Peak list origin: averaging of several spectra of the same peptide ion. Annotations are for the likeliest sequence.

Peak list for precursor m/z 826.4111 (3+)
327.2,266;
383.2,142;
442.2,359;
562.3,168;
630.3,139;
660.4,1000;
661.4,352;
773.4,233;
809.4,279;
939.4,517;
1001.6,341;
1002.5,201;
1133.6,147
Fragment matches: 660.4 = y6, 773.4 = y7 +I, 1001.6 = y9 +NN, 442.2 = b5-H2O, 661.4 = y6 M+1, 1002.5 = y9 M+1
Proposed peptides:
* VDTGSVLVESAGETMNNIVN[Deamidated]AVTR - 0.60

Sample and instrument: Material from Escherichia coli was analysed. The peptide ions were fragmented by HCD. Fragments were measured at unit resolution, so match them within 0.5 m/z.